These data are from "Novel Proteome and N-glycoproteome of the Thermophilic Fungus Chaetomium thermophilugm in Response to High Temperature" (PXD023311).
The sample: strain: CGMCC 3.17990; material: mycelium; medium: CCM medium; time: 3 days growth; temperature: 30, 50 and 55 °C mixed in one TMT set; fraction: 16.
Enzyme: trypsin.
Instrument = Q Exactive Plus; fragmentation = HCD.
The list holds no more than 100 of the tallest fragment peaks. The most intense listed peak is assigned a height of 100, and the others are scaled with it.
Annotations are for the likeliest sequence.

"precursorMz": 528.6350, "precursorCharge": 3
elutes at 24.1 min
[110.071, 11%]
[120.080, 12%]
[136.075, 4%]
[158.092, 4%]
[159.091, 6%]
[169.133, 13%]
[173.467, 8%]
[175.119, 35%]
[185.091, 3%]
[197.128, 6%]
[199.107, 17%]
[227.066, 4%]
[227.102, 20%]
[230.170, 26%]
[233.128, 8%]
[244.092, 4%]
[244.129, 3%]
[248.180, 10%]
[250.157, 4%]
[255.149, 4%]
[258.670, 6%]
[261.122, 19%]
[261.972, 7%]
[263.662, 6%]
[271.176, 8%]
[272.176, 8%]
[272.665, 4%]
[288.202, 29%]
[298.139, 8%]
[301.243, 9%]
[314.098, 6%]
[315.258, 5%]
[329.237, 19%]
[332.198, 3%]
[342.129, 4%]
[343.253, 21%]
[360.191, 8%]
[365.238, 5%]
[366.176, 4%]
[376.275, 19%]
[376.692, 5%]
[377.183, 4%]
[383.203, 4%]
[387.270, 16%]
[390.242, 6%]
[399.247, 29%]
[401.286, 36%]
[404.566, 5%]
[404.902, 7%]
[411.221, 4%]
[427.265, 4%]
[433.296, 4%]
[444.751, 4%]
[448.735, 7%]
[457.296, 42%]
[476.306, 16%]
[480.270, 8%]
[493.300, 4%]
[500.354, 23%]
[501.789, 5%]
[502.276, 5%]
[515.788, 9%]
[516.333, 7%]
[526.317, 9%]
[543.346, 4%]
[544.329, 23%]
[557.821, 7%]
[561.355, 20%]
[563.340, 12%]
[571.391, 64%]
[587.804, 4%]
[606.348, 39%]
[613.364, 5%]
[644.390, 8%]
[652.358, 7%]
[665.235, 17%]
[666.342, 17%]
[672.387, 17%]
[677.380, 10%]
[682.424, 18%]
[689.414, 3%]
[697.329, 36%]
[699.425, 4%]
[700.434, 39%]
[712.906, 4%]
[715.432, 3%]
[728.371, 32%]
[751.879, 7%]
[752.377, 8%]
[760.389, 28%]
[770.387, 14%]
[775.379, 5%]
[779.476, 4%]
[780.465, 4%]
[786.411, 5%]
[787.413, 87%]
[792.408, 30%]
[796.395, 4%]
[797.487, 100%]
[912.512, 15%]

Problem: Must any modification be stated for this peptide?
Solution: Modified: yes (a TMT 6/10/11-plex tag on the N-terminus).

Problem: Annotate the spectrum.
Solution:
- y(1), 175.119
- y(2), 288.202
- y(3), 387.270
- y(4), 500.354
- y(5), 571.391
- y(6), 700.434
- y(7), 797.487
- y(7)^2, 399.247
- y(8), 912.512
- b(1), 343.253
- b(2), 457.296
- b(3), 544.329
- b(4), 672.387
- b(5), 787.413
- y(1)-NH3, 158.092
- y(2)-NH3, 271.176
- y(6)-H2O, 682.424
- y(7)-H2O, 779.476
- y(7)-NH3, 780.465
- y(7)-H2O^2, 390.242
- b(3)-H2O, 526.317
- b(5)-NH3, 770.387
- a(1), 315.258
- a(3), 516.333
- a(4), 644.390
- internal PE-CO, 199.107
- internal PE, 227.102
- internal QD, 244.092
- internal PEA, 298.139
- internal DPE, 342.129
- internal PEAL, 411.221
- intact tag, 230.170

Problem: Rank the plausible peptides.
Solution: {"(+229.16)-LNSQDPEALVLR": "99%"}